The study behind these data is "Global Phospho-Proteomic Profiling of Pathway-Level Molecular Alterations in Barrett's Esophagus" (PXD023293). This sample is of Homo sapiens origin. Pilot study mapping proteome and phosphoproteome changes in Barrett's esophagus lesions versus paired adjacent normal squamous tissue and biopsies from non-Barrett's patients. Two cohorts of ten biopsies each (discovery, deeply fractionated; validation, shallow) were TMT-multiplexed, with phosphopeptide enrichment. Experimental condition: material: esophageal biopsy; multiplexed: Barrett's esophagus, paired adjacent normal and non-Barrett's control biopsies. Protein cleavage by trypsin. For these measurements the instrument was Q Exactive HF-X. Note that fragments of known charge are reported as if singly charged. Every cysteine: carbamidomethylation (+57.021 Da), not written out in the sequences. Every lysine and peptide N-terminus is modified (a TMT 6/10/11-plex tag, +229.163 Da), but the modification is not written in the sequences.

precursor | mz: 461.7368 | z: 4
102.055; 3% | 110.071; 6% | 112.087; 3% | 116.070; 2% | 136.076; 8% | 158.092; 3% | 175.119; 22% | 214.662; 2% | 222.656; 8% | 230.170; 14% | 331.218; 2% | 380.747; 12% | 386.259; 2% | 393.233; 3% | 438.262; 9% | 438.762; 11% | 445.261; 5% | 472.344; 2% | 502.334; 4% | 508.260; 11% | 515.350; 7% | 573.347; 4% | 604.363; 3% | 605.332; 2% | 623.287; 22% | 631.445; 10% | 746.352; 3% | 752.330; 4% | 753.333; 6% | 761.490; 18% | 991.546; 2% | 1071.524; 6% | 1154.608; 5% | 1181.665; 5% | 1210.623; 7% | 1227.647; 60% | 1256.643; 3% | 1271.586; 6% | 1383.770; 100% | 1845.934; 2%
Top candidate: TNYNDRYDEIRR, 90%
Mods: only the fixed ones
Elemental formula: C75[13C]4H123N24[15N]O26
Intensity explained: 19%
Cleavages seen: 5 of 11
Protein: Large ribosomal subunit protein eL8 (RPL7A, P62424)
Organism: Homo sapiens
Residues whose order the peaks leave open: Y3-D8, I10-R11
Fragment annotation: imm E 102.055, imm R-NH3 112.087, imm Y 136.076, y1-NH3 158.092, y1 175.119, y3²⁺ 222.656, cleaved tag 230.170, b1 331.218, b2 445.261, y4 573.347, b8 1271.586